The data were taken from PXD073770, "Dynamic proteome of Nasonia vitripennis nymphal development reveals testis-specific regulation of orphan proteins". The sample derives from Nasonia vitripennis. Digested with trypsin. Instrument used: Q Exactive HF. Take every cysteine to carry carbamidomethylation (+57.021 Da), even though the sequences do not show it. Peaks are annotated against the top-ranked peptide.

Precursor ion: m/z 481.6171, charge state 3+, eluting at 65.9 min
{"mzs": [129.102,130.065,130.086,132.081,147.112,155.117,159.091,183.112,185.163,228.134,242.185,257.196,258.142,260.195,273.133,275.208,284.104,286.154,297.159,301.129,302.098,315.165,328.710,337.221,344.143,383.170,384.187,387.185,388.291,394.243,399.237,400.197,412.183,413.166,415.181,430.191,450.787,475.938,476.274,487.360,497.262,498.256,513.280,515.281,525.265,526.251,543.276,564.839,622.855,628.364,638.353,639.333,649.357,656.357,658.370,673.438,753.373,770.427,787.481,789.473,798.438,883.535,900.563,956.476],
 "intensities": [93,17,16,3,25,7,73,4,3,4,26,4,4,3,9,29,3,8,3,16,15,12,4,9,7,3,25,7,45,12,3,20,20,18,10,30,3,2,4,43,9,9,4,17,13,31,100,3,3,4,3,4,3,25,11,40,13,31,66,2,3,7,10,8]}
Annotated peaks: 147.112 = y1, 275.208 = y2, 388.291 = y3, 487.360 = y4, 673.438 = y5, 337.221 = y5 2+, 787.481 = y6, 394.243 = y6 2+, 900.563 = y7, 450.787 = y7 2+, 564.839 = y9 2+, 315.165 = b3, 430.191 = b4, 543.276 = b5, 656.357 = b6, 956.476 = b8, 129.102 = y1-H2O, 130.086 = y1-NH3, 257.196 = y2-H2O, 328.710 = y5-NH3 2+, 883.535 = y7-NH3, 649.357 = y11-NH3 2+, 183.112 = b2-NH3, 297.159 = b3-H2O, 412.183 = b4-H2O, 413.166 = b4-NH3, 525.265 = b5-H2O, 526.251 = b5-NH3, 638.353 = b6-H2O, 639.333 = b6-NH3, 753.373 = b7-NH3, 515.281 = a5, 628.364 = a6, 475.938 = precursor-NH3 3+, 228.134 = IN internal, 242.185 = LK internal, 273.133 = NW-CO internal, 286.154 = WV internal, 301.129 = NW internal, 302.098 = ADD internal, 344.143 = DDI internal, 399.237 = WVL internal, 400.197 = NWV internal, 415.181 = ADDI internal, 513.280 = INWV internal, 159.091 = Imm-W, 476.274 = precursor-NH3 3+ iso1
Call: KADDIINWVLKK
Estimated confidence: secure
Chemical formula: C67H111N17O18
Calculated monoisotopic mass: 1441.8293 Da
Precursor mass error: +0.1 ppm
Matched intensity: 87%
Protein: Protein disulfide-isomerase (100121753, A0A7M7G6G1)
Residues: 120-131
Taxon: Nasonia vitripennis
Order not shown by the fragments: K1-D3